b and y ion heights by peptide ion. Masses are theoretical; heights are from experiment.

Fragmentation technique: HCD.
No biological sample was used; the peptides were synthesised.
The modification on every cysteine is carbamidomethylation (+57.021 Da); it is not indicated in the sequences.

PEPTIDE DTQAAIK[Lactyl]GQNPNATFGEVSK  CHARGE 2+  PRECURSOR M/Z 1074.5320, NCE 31
147.113 17 y1
234.145 20 y2
333.213 24 y3
345.140 17 b3
416.178 34 b4
462.256 10 y4
487.215 100 b5
519.277 38 y5
582.288 16 y11^2+
600.299 42 b6
666.346 19 y6
767.393 24 y7
774.886 3 y14^2+
800.415 21 b7
815.397 8 b15^2+
831.428 2 y15^2+
838.430 19 y8
857.436 10 b8
985.495 5 b9
1049.526 77 y10
1099.538 5 b10
1163.569 18 y11
1291.628 4 y12
1348.649 81 y13
1548.765 15 y14
1661.849 13 y15
1732.886 13 y16
1931.982 2 y18

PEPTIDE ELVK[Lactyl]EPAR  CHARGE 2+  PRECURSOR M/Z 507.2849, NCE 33
175.119 22 y1
243.134 23 b2
246.156 2 y2
336.687 13 y5^2+
342.202 1 b3
343.209 68 y3
386.222 16 y6^2+
442.764 2 y7^2+
472.251 57 y4
672.367 100 y5
771.436 66 y6

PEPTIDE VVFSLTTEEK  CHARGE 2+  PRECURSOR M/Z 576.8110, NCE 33
147.113 15 y1
199.144 43 b2
276.155 11 y2
346.213 3 b3
405.198 8 y3
433.245 2 b4
477.743 1 y8^2+
506.246 20 y4
607.293 27 y5
720.377 19 y6
807.409 53 y7
877.467 9 b8
954.478 100 y8
1053.546 10 y9

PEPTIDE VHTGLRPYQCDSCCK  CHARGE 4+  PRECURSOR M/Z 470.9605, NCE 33
147.113 25 y1
237.135 100 b2
307.143 40 y2
332.698 9 b6^2+
338.182 9 b3
462.756 35 b8^2+
467.174 41 y3
526.785 21 b9^2+
554.206 50 y4
669.233 26 y5
829.264 15 y6
924.505 9 b8

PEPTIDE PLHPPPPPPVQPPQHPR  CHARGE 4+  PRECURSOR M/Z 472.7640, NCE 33
175.119 11 y1
211.144 2 b2
223.132 5 b4^2+
271.658 41 b5^2+
272.172 10 y2
317.675 5 y5^2+
320.179 57 y8^3+
320.184 57 b6^2+
348.203 15 b3
352.530 1 y9^3+
366.201 19 y6^2+
368.711 25 b7^2+
384.881 3 y10^3+
409.231 6 y3
417.232 9 y11^3+
417.237 9 b8^2+
430.230 1 y7^2+
445.256 30 b4
528.291 14 y9^2+
537.289 3 y4
542.309 37 b5
576.817 75 y10^2+
625.344 9 y11^2+
634.342 22 y5
639.361 7 b6
673.870 2 y12^2+
731.395 100 y6
736.414 1 b7
833.467 1 b8
859.453 19 y7
958.522 8 y8
1055.574 15 y9
1152.627 2 y10

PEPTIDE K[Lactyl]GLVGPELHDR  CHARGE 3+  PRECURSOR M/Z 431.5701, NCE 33
175.119 84 y1
214.106 26 y3^2+
258.145 58 b2
270.648 12 y4^2+
290.146 25 y2
371.229 56 b3
383.696 58 y6^2+
412.206 62 y7^2+
427.205 76 y3
461.741 13 y8^2+
470.297 4 b4
527.319 16 b5
540.289 71 y4
669.331 45 y5
753.414 3 b7
766.384 39 y6
823.406 100 y7
922.474 23 y8

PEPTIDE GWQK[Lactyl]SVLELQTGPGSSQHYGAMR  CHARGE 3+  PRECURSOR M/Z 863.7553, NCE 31
175.119 51 y1
189.102 2 y3^2+
244.108 100 b2
306.159 11 y2
330.161 19 b5^2+
367.674 1 y6^2+
372.167 67 b3
377.197 6 y3
434.218 31 y4
518.735 9 y9^2+
547.246 3 y10^2+
557.301 2 b9^2+
572.283 22 b4
595.772 33 y11^2+
597.281 49 y5
624.283 53 y12^2+
659.315 11 b5
674.807 46 y13^2+
734.340 29 y6
738.836 30 y14^2+
795.378 38 y15^2+
859.899 24 y16^2+
862.399 6 y7
871.467 11 b7
916.441 36 y17^2+
928.463 2 b17^2+
949.431 22 y8
965.976 25 y18^2+
1000.510 12 b8
1009.492 33 y19^2+
1036.463 19 y9
1093.484 15 y10
1109.550 22 y20^2+
1113.594 2 b9
1173.579 1 y21^2+
1190.537 36 y11
1247.559 62 y12
1348.606 58 y13
1399.722 3 b12
1476.665 16 y14
1553.796 2 b14
1589.749 5 y15
1718.792 1 y16
1930.944 3 y18

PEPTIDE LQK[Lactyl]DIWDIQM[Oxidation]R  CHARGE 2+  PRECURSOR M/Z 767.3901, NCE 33
175.119 32 y1
242.150 85 b2
322.154 14 y2
442.266 40 b3
450.213 33 y3
546.761 2 y8^2+
557.293 36 b4
563.297 45 y4
646.819 2 y9^2+
678.324 58 y5
680.334 4 b10^2+
710.848 1 y10^2+
856.456 2 b6
864.403 100 y6
977.487 39 y7
1092.514 59 y8
1212.626 2 b9
1292.630 58 y9
1420.689 1 y10

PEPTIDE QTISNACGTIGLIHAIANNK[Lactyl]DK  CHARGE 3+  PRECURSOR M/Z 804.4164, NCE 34
147.113 52 y1
230.114 40 b2
262.140 23 y2
343.198 10 b3
462.256 12 y3
541.783 41 y9^2+
576.299 12 y4
598.325 10 y10^2+
683.378 15 y12^2+
690.342 22 y5
739.920 12 y13^2+
761.379 61 y6
790.444 8 y14^2+
818.954 21 y15^2+
874.463 56 y7
918.475 6 b18^2+
945.500 77 y8
1082.559 100 y9
1195.643 37 y10
1365.749 51 y12
1478.833 10 y13
1636.902 9 y15

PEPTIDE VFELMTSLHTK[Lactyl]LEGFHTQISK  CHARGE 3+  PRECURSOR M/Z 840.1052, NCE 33
147.113 14 y1
234.145 18 y2
247.144 100 b2
347.229 16 y3
376.187 57 b3
475.287 14 y4
489.271 11 b4
576.335 27 y5
713.394 17 y6
799.420 32 y13^2+
855.962 7 y14^2+
860.462 5 y7
899.478 28 y15^2+
917.484 28 y8
950.002 30 y16^2+
1015.522 37 y17^2+
1022.514 4 b17^2+
1046.526 26 y9
1072.064 29 y18^2+
1136.586 38 y19^2+
1159.611 20 y10
1210.120 13 y20^2+
1359.727 24 y11
1460.774 34 y12
1597.833 20 y13
1710.917 5 y14

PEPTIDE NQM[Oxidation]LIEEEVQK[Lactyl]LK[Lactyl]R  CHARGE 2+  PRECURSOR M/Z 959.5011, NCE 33
175.119 21 y1
243.109 38 b2
375.235 12 y2
390.144 49 b3
488.319 14 y3
503.228 21 b4
616.312 7 b5
688.435 17 y4
816.494 22 y5
915.562 16 y6
1044.605 24 y7
1173.647 34 y8
1302.690 100 y9
1415.774 47 y10
1528.858 24 y11
1675.894 5 y12